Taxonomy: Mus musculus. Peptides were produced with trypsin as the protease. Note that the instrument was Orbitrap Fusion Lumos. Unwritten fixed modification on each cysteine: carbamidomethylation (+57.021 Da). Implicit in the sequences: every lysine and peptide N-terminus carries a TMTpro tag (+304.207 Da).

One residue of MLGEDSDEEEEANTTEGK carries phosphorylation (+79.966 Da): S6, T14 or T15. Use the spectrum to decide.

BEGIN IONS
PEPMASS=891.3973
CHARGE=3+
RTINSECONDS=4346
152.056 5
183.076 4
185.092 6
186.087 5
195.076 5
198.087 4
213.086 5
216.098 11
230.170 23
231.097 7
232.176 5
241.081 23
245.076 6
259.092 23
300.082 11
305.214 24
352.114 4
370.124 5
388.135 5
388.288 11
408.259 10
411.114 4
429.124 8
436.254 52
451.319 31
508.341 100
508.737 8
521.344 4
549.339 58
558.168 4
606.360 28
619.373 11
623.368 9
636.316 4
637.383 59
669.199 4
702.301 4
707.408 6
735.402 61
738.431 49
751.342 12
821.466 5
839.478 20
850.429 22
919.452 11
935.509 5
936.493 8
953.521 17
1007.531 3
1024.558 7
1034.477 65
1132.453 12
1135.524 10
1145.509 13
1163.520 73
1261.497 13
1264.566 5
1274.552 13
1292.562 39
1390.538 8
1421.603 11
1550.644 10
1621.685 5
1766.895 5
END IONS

Assigned site S6: MLGEDS(+79.97)DEEEEANTTEGK. S6 accounts for y5 at 839.478, y6 at 953.521 and b8 at 1261.497, which T14 cannot do. Ion(s) y4 at 738.431, y5 at 839.478 and y6 at 953.521: match for S6, no match for T15.

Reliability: 99%
Interpreted peaks: y1 +K 451.319; y2 +G 508.341; y3 +E 637.383; y4 +T 738.431; y5 +T 839.478; y6 +N 953.521; y7 +A 1024.558; b1 +M 436.254; b2 +L 549.339; b3 +G 606.360; b4 +E 735.402; b5 +D 850.429; b7 +S(+79.97)D 1132.453; b8 +E 1261.497; b9 +E 1390.538; y3-H2O 619.373; y5-H2O 821.466; y6-H2O 935.509; y6-NH3 936.493; y7-NH3 1007.531; b6-H3PO4 919.452; b7-H3PO4 1034.477; b8-H3PO4 1163.520; b9-H3PO4 1292.562; b10-H3PO4 1421.603; b11-H3PO4 1550.644; b12-H3PO4 1621.685; a1 408.259; a2 521.344; a4 707.408; int(AN) 186.087; int(NT-H2O) 198.087; int(TE-H2O) 213.086; int(NT) 216.098; int(TE) 231.097; int(EE-H2O) 241.081; int(ED) 245.076; int(EE) 259.092; int(EEE-H2O) 370.124; int(EEE) 388.135; tag ion 305.214